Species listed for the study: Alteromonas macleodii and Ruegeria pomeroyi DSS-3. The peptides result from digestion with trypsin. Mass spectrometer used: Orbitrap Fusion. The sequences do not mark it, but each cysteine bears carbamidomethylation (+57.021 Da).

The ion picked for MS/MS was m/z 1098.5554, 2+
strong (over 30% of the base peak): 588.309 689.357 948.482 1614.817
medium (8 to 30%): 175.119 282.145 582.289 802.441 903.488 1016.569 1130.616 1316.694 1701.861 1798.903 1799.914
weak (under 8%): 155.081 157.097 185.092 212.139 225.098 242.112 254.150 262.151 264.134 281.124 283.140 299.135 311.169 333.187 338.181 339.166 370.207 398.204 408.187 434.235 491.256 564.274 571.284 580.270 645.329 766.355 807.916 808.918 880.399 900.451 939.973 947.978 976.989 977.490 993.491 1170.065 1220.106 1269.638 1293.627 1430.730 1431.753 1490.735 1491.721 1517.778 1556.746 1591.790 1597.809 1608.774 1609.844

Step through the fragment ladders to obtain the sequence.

For precursor m/z 1098.5554 and charge 2+: neutral mass 2195.096 Da.

Start at 19.018 (water plus a proton) and follow the y series from the C-terminus:
y1 175.119: +156.101 = R
y2 262.151: +87.032 = S
y3 333.187: +71.036 = A
y4 434.235: +101.048 = T
y5 491.256: +57.021 = G
y6 588.309: +97.053 = P
y7 689.357: +101.048 = T
y8 802.441: +113.084 = L/I
y9 903.488: +101.047 = T
y10 1016.569: +113.081 = L/I
y11 1130.616: +114.047 = N
y12 1316.694: +186.078 = W
y13 1430.730: +114.036 = N
y14 1517.778: +87.048 = S
y15 1614.817: +97.039 = P
y16 1701.861: +87.044 = S
y17 1798.903: +97.042 = P
Subtract the last y ion from the whole peptide (MH+): 397.20 = an unread stretch

Start at 1.007 (a proton) and follow the b series from the N-terminus:
b ion 157.097: +156.090 = perhaps R, or G + V (order unknown)
b ion 398.204: +241.107 = an unread stretch
b ion 582.289: +184.085 = perhaps P + S (order unknown)
b ion 1293.627: +711.338 = an unread stretch

These steps get as far as [gap 156.090][gap 241.107]PSPSNWNLTLTPGTASR, leaving the gaps open. Each L may be isoleucine.

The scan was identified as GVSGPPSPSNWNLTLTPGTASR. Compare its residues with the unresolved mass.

156.090: GV, 156.090 by calculation
241.107: SGP, 241.106 by calculation
The whole peptide comes to 2195.097 Da, against 2195.096 measured.

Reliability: high, 99%
Annotation: 155.08 -> int. GP, 157.10 -> b2, 175.12 -> y1, 185.09 -> int. PS, 242.11 -> int. SGP, 262.15 -> y2, 264.13 -> int. PPS-18, 281.12 -> int. PSN-18, 282.15 -> int. PPS, 283.14 -> b4-18, 299.14 -> int. PSN, 333.19 -> y3, 339.17 -> int. SGPP, 370.21 -> a5, 398.20 -> b5, 434.24 -> y4, 491.26 -> y5, 564.27 -> b7-18, 571.28 -> y6-17, 580.27 -> int. PPSPSN, 582.29 -> b7, 588.31 -> y6, 689.36 -> y7, 802.44 -> y8, 807.92 -> y15^2+, 903.49 -> y9, 939.97 -> y18-17^2+, 948.48 -> y18^2+, 976.99 -> y19^2+, 977.49 -> y19^2+ isotope, 1016.57 -> y10, 1130.62 -> y11, 1293.63 -> b13, 1316.69 -> y12, 1430.73 -> y13, 1490.74 -> b15-17, 1517.78 -> y14, 1597.81 -> y15-17, 1614.82 -> y15, 1701.86 -> y16, 1798.90 -> y17, 1799.91 -> y17 isotope